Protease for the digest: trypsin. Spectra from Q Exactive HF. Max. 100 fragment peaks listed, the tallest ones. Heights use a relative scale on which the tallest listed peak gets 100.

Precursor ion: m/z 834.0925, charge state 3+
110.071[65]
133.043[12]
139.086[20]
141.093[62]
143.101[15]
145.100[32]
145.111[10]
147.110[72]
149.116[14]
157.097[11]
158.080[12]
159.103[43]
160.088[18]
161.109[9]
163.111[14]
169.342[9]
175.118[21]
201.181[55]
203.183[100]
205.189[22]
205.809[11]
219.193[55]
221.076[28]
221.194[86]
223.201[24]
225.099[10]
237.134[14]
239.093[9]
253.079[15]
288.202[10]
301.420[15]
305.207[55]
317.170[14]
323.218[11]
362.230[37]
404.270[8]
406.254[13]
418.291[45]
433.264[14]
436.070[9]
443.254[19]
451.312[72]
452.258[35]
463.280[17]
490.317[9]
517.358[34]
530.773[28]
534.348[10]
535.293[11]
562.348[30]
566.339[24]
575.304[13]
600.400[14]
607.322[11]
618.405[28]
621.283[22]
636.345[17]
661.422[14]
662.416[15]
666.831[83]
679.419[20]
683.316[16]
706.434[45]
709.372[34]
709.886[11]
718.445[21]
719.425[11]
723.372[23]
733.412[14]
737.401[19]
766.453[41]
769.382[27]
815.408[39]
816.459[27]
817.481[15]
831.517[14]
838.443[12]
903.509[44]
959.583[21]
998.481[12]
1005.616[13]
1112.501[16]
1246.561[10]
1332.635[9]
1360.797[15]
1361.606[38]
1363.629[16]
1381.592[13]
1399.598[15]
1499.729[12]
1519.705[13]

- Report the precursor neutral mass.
  2499.256 Da [(m/z − 1.00728) × 3].

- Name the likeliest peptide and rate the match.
  * [+304.2054]-TETTTC[+57.0215]NEGTVVHSLDK[+304.2054] | 99%

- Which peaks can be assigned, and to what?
  * 110.071 = imm H
* 305.207 = whole tag
* 406.254 = b1
* 443.254 = y5-H2O++
* 451.312 = y1
* 452.258 = y5++
* 535.293 = b2
* 566.339 = y2
* 636.345 = b3
* 661.422 = y3-H2O
* 679.419 = y3
* 737.401 = b4
* 766.453 = y4
* 838.443 = b5
* 903.509 = y5
* 998.481 = b6
* 1112.501 = b7
* 1381.592 = b10-H2O
* 1399.598 = b10

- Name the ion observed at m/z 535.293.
  The peak at m/z 535.293 is the ion b2, which here means the first 2 residues (TE), charge 1+.

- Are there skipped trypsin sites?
  None present.

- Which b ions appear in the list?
  b1, b2, b3, b4, b5, b6, b7 and b10.

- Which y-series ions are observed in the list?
  y1, y2, y3, y4 and y5.